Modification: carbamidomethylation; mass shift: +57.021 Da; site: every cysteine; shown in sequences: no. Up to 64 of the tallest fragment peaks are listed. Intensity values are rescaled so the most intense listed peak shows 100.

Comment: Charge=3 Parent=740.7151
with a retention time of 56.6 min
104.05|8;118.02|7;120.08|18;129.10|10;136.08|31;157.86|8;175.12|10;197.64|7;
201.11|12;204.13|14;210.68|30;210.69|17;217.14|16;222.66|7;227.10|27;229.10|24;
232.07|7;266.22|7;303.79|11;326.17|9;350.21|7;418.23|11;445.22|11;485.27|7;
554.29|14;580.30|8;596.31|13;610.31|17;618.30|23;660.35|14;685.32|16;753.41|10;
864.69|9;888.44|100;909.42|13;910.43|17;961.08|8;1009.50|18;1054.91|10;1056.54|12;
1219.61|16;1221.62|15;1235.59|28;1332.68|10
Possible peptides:
1. KKQEGLSPMGYLPMLEVDGK - 0.90
Modified residues: none
Precursor error: -4.3 ppm
Bond coverage: 8 of 19
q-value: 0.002
Precursor neutral mass: 2219.123 Da
Explained peaks: 104.05 [Imm-M]; 129.10 [b2^2]; 136.08 [Imm-Y]; 201.11 [y4-NH3^2]; 204.13 [y2]; 229.10 [internal-PM]; 418.23 [y4]; 554.29 [b5-NH3]; 610.31 [b11^2]; 660.35 [y6]; 685.32 [internal-PMLEVD]; 753.41 [b7-H2O]; 888.44 [y8]; 1056.54 [b10]; 1219.61 [b11]; 1221.62 [y11]; 1332.68 [b12]

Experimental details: The sample under study is from Actinia fragacea. The digesting enzyme was trypsin. Instrument: Q Exactive HF; fragmentation: HCD.